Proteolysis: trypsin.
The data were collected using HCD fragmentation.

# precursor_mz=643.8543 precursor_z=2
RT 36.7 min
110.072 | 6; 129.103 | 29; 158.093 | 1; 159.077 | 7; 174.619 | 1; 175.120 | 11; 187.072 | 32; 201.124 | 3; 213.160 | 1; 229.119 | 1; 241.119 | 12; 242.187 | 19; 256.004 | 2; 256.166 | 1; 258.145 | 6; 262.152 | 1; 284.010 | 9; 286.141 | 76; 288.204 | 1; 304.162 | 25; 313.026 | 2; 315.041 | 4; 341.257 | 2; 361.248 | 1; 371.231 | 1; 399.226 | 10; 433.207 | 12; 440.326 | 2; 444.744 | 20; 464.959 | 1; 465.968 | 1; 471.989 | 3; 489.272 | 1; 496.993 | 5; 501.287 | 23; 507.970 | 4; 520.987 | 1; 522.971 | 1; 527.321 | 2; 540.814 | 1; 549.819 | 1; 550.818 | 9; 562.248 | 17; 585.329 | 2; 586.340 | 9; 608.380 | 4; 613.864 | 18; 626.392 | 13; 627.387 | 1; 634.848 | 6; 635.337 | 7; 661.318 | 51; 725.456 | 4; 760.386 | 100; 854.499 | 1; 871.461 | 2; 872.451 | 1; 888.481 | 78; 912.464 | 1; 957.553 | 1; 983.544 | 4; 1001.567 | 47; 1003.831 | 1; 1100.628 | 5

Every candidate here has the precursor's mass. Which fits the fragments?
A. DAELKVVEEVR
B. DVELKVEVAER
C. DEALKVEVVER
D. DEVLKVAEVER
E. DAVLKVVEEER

DAVLKVVEEER, option E. Count the b and y ions that match: 5 for A, 5 for B, 4 for C, 5 for D and 21 for E.

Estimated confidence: 0.99
Labelled peaks: 158.09 -> y1-NH3 | 159.08 -> a2 | 175.12 -> y1 | 187.07 -> b2 | 201.12 -> internal VE-CO | 213.16 -> internal VL | 229.12 -> internal VE | 242.19 -> internal LK | 258.15 -> a3 | 286.14 -> b3 | 304.16 -> y2 | 341.26 -> internal VLK | 371.23 -> a4 | 399.23 -> b4 | 433.21 -> y3 | 440.33 -> internal VLKV | 444.74 -> y7^2+ | 501.29 -> y8^2+ | 527.32 -> b5 | 550.82 -> y9^2+ | 562.25 -> y4 | 586.34 -> y10^2+ | 608.38 -> b6-H2O | 626.39 -> b6 | 634.85 -> prec-H2O^2+ | 635.34 -> prec-NH3^2+ | 661.32 -> y5 | 725.46 -> b7 | 760.39 -> y6 | 854.50 -> b8 | 871.46 -> y7-NH3 | 888.48 -> y7 | 983.54 -> b9 | 1001.57 -> y8 | 1100.63 -> y9